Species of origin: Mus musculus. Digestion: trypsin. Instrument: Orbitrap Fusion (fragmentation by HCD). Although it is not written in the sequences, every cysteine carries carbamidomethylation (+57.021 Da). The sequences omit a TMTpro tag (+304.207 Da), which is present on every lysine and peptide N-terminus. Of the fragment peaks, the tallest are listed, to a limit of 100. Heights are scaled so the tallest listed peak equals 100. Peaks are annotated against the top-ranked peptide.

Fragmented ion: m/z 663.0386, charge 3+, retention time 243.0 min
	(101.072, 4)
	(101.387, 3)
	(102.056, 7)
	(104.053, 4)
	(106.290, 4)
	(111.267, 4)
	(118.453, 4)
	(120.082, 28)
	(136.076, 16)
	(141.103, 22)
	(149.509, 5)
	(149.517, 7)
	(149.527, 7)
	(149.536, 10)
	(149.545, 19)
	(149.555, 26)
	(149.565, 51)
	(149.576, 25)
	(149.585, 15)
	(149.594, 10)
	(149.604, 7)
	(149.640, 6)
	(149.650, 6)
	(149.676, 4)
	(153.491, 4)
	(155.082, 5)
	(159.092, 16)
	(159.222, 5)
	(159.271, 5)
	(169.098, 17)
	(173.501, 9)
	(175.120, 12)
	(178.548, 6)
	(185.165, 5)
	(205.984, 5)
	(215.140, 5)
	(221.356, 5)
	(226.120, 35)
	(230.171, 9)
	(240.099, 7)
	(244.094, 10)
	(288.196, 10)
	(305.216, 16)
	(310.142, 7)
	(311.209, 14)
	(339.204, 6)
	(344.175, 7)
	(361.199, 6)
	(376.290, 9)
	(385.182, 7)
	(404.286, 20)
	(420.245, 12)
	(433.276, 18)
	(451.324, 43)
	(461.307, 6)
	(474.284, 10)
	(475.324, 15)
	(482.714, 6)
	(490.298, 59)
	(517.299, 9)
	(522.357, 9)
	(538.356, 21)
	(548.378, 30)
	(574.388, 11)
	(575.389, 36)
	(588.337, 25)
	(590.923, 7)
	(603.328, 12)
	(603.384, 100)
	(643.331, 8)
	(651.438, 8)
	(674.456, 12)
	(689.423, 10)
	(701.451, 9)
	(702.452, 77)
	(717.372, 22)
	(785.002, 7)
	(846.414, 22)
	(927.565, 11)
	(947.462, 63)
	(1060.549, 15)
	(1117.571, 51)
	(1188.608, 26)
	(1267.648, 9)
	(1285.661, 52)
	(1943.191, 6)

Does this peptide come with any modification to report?
Modifications to report: none.

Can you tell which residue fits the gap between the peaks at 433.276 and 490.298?
Gap: 57.022 | Match: glycine (G) | Residue mass: 57.021

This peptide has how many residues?
It has 15 residues.

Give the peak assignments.
- b3, 603.384
- b4, 702.452
- y7, 947.462
- b2, 490.298
- y11, 1285.661
- y9, 1117.571
- a3, 575.389
- int(PAG), 226.120
- y10, 1188.608
- y5, 717.372
- int(PA-CO), 141.103
- y6, 846.414
- b1, 433.276
- int(PA), 169.098
- cleaved tag, 305.216
- imm W, 159.092
- y8, 1060.549
- y4, 603.328
- a4, 674.456
- y1, 175.120
- b7, 927.565
- int(EN), 244.094
- y3, 474.284
- y11-H2O, 1267.648
- y11(2+), 643.331
- imm E, 102.056
- y2-NH3, 344.175
- y2, 361.199
- int(PAGL), 339.204
- int(LT), 215.140
- imm Q, 101.072

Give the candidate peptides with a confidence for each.
QGIVPAGLTENELWR, high, 99%

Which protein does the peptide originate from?
Sideroflexin-1 (Sfxn1, Q99JR1), residues 56 to 70.

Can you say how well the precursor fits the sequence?
The m/z should be 663.0359 in theory, so the error is +4.0 ppm.